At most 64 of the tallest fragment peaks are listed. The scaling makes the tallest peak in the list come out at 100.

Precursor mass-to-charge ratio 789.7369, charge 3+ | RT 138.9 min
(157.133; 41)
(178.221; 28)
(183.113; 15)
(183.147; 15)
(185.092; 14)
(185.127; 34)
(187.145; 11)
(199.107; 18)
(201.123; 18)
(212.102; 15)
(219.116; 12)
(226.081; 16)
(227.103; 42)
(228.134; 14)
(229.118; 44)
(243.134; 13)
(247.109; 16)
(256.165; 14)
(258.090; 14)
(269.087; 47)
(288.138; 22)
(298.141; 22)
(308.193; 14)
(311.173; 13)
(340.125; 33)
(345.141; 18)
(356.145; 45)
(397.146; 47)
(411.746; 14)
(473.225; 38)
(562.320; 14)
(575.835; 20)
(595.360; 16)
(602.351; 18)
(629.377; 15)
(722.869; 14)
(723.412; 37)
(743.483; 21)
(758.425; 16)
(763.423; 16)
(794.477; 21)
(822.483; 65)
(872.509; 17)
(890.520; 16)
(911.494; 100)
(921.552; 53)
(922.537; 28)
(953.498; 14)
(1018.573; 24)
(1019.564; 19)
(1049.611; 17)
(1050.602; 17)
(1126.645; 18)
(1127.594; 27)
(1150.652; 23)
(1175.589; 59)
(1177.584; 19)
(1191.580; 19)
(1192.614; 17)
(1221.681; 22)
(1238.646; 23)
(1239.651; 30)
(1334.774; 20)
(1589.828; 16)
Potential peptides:
- RPLIDQVVQTALSETQDPEEV (0.90)
Monoisotopic mass: 2366.1965 Da
Explained intensity: 29%
Cleavages seen: 9 of 20
Source protein: Clathrin heavy chain 1 (CLTC, Q00610)
Species: Homo sapiens
Neutral mass: 2366.189 Da
Termini: one end was not made by the enzyme
Order taken from the database: R1-D5, S13-D17, P18-V21
Annotation:
229.118	y2-H2O
345.141	internal TQD
356.145	internal PEE
411.746	b7++
473.225	y4
575.835	b10++
595.360	b5
602.351	b11-H2O++
723.412	b6
822.483	b7
921.552	b8
1049.611	b9
1150.652	b10
1221.681	b11
1334.774	b12

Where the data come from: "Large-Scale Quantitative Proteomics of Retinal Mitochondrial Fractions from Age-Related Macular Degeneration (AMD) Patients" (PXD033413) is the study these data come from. Sample organism: Homo sapiens. Recorded for this sample: material: retinal pigment epithelium, organelle-enriched fraction; clinical group: early AMD (Minnesota Grading System stage 2). The digest was prepared with trypsin. The mass spectrometer used for acquisition was Orbitrap Fusion Lumos.